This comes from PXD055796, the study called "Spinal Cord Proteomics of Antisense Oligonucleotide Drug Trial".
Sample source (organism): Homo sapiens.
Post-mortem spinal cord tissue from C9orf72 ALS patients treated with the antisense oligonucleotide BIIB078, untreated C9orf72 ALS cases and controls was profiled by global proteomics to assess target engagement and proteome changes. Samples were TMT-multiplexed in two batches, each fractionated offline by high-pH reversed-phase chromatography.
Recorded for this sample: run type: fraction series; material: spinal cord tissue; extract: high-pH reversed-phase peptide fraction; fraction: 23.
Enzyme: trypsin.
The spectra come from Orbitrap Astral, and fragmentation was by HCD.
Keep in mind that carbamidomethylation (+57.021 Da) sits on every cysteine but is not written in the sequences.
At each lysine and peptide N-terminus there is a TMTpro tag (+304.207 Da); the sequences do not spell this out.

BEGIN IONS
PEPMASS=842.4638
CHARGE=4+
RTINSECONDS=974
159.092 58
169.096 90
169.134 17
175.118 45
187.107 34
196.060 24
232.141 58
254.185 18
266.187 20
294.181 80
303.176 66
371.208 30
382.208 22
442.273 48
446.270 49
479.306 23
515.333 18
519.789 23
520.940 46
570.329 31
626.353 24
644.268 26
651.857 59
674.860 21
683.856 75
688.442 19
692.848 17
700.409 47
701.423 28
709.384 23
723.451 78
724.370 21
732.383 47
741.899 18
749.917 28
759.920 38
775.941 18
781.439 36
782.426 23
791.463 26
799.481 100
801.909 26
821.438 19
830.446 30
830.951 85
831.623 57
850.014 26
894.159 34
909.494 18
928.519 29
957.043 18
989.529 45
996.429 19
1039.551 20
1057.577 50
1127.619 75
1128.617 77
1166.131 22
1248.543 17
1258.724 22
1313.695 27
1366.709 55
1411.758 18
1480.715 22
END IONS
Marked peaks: 799.481 -> y8 | 169.096 -> PA internal | 294.181 -> PPV internal | 723.451 -> b4 | 1128.617 -> y11 13C | 683.856 -> b10²⁺ | 1127.619 -> y11 | 303.176 -> y3 | 159.092 -> Imm-W | 232.141 -> y2 | 1366.709 -> b10 | 446.270 -> b6²⁺ | 442.273 -> b1 | 732.383 -> b11²⁺ | 700.409 -> y7 | 175.118 -> y1 | 371.208 -> LWA internal | 830.446 -> b13²⁺ | 928.519 -> y9 | 1313.695 -> y12 | 644.268 -> PAM[Oxidation]VND internal | 626.353 -> b9²⁺ | 519.789 -> b7²⁺ | 674.860 -> b10-H2O²⁺ | 1039.551 -> y10-NH3 | 821.438 -> b13-H2O²⁺ | 515.333 -> y5
Proposed sequence: HPALPAM[Oxidation]VNDPPVPALLWAQEVGQVLAGR (confident, 99%)
Elemental formula: C147[13C]7H245N39[15N]2O41S
Calculated monoisotopic mass: 3365.8243 Da
Precursor mass error: +0.5 ppm
Protein: Isoform 3 of Seipin (BSCL2, Q96G97-4)
Organism: Homo sapiens
Residues the ladder does not order: P2-L4, P5-A6, V8-N9, P12-V13, P14-L17, A19-Q20, G23-Q24, V25-L26